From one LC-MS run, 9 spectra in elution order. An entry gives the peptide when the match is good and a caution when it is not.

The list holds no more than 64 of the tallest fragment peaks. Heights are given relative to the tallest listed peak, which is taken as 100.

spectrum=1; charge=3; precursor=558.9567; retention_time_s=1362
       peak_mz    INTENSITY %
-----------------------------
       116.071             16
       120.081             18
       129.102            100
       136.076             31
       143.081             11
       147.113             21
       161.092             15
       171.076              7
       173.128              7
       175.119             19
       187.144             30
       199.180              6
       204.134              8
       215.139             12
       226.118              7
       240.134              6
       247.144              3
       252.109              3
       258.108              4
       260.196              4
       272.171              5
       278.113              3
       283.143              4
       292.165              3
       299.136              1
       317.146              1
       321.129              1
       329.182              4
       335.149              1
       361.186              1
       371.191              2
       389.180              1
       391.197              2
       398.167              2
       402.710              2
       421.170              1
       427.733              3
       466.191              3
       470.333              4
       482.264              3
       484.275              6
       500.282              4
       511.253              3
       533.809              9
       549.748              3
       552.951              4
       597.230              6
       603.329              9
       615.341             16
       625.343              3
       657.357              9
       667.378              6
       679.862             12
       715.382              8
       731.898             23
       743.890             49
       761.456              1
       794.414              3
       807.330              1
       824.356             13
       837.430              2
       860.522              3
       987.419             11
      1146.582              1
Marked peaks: -
Likeliest peptide: unknown

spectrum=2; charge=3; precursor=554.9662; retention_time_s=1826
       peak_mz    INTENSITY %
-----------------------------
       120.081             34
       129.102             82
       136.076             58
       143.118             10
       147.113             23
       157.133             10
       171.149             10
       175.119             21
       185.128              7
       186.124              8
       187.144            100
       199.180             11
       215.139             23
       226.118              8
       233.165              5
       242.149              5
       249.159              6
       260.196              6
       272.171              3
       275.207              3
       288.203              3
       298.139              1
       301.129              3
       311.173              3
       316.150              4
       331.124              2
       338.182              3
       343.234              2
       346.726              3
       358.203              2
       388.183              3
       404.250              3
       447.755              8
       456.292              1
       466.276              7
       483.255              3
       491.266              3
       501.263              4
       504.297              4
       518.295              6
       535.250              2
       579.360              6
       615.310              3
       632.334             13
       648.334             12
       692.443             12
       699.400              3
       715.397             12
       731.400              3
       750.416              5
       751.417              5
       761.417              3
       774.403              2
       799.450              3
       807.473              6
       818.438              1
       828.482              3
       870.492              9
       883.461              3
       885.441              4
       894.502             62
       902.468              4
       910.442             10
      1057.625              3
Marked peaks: 147.113: y1 +K; 260.196: y2 +L; 404.250: y4 +SG; 518.295: y5 +N; 632.334: y6 +N; 731.400: y7 +V; 902.468: y9 +GN; 388.183: b4; 501.263: b5 +I; 648.334: b6 +F; 761.417: b7 +I; 818.438: b8 +G; 129.102: y1-H2O; 615.310: y6-NH3; 885.441: y9-NH3; 483.255: b5-H2O; 120.081: Imm-F
Likeliest peptide: SGDKIFIGNVNNSGLK
P(correct): 99%
Intensity explained: 30% | Protein: Lactadherin (MFGE8, Q95114) | Protein positions: 217-232

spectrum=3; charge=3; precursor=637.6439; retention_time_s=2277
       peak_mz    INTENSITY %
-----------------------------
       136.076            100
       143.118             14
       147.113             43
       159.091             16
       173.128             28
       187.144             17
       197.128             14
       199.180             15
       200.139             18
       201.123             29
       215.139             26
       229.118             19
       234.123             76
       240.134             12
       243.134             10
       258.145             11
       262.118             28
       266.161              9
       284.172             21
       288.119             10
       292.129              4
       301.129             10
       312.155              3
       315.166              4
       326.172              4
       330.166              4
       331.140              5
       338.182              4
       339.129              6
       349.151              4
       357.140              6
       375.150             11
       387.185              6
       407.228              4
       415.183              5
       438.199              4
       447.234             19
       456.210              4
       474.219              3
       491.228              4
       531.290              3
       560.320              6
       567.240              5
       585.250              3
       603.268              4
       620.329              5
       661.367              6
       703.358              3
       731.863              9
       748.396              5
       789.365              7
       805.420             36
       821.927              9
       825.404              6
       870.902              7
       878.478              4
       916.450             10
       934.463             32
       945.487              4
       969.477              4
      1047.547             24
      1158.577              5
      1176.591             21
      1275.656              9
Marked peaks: 147.113: y1 +K; 284.172: y2 +H; 447.234: y3 +Y; 560.320: y4 +I; 661.367: y5 +T; 748.396: y6 +S; 805.420: y7 +G; 934.463: y8 +E; 1047.547: y9 +I; 1176.591: y10 +E; 1275.656: y11 +V; 825.404: y15++; 262.118: b2 +NF; 349.151: b3 +S; 266.161: y2-H2O; 916.450: y8-H2O; 1158.577: y10-H2O; 331.140: b3-H2O; 234.123: a2; 187.144: internal-TI-CO; 197.128: internal-TI-H2O; 201.123: internal-EV-CO; 215.139: internal-TI; 229.118: internal-EV; 243.134: internal-EI; 288.119: internal-TGE; 301.129: internal-YH; 375.150: internal-STGE; 387.185: internal-TGEV; 415.183: internal-GEVE; 136.076: Imm-Y
Likeliest peptide: NFSTGEVEIEGSTIYHK
P(correct): 99%
Intensity explained: 73%

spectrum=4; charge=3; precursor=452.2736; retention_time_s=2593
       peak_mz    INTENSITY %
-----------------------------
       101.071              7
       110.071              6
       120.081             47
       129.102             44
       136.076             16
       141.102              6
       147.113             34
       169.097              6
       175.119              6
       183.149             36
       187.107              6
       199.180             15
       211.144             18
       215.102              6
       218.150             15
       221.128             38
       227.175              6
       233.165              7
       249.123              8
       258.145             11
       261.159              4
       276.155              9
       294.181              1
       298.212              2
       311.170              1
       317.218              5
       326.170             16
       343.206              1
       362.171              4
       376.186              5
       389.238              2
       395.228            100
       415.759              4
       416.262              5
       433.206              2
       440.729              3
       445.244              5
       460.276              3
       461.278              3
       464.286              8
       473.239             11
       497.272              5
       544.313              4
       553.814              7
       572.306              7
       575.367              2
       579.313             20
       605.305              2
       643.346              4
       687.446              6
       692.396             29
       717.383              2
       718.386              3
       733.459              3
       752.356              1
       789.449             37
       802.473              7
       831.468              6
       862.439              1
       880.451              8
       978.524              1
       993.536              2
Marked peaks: -
Likeliest peptide: no reliable match

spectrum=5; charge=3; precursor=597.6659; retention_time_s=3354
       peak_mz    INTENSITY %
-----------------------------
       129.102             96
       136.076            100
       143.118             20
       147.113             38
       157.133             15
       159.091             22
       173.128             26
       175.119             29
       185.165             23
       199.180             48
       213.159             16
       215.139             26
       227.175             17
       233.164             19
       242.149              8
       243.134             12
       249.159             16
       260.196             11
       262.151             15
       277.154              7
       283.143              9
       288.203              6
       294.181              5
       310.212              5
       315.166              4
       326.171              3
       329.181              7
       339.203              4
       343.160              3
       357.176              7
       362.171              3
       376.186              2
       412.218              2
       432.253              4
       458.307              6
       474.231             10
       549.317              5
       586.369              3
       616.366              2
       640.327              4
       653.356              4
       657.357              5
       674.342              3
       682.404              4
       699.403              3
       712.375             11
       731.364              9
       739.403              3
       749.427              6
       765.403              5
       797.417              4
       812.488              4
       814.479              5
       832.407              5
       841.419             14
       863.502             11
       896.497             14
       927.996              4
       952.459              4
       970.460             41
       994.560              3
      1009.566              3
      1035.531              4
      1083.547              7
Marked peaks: -
Likeliest peptide: not identified

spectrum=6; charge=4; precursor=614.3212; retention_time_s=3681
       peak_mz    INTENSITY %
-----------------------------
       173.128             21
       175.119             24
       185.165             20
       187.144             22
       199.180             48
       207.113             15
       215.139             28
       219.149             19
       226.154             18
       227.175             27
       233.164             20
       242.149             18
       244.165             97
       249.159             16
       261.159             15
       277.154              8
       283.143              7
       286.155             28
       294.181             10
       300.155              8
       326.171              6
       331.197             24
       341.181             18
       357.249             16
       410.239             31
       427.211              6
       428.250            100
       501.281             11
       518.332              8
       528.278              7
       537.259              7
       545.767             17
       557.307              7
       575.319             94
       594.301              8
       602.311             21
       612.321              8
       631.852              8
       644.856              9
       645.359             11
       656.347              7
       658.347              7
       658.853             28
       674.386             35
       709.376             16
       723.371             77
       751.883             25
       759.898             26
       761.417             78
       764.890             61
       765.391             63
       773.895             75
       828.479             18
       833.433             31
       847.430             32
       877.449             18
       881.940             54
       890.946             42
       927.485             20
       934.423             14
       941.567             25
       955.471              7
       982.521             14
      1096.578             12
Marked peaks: -
Likeliest peptide: unidentified

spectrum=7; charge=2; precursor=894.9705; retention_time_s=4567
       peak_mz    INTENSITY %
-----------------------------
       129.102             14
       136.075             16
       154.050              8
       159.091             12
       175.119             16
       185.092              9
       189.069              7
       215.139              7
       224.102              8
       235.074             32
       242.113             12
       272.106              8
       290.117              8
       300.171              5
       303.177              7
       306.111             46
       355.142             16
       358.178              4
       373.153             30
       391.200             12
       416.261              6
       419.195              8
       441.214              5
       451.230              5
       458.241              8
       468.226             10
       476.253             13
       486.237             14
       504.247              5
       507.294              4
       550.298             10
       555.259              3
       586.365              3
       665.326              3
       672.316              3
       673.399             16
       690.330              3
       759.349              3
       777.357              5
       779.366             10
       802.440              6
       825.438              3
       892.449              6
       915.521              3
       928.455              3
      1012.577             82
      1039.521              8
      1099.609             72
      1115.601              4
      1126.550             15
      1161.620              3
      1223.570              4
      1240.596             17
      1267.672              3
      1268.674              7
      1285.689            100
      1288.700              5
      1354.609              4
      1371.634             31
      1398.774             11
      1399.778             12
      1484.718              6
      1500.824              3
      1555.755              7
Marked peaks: -
Likeliest peptide: no reliable match

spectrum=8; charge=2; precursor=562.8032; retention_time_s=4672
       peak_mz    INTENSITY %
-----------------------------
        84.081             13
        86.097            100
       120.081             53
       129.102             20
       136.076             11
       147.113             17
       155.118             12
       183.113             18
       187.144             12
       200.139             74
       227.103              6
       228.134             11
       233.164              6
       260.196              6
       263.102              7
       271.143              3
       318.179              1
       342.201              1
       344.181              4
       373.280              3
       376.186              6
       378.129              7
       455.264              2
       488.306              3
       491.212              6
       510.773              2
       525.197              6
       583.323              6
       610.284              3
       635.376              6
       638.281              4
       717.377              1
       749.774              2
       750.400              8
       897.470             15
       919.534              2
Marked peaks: -
Likeliest peptide: not identified

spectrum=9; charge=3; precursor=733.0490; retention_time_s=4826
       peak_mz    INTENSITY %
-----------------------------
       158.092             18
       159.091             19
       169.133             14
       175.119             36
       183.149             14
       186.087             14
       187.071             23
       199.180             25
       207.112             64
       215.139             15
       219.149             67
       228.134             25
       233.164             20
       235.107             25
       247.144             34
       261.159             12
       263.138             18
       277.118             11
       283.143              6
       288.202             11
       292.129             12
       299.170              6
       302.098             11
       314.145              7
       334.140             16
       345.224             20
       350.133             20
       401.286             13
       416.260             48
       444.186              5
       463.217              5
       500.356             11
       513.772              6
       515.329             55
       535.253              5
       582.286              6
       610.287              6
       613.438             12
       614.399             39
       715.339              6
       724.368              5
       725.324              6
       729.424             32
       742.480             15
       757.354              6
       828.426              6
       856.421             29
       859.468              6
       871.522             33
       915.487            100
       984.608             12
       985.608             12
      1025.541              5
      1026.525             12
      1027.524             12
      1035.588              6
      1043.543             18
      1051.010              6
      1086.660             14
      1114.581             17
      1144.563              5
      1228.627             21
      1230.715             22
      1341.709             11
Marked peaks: -
Likeliest peptide: unknown

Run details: The protein sample was treated with trypsin for digestion. Recorded on Q Exactive HF.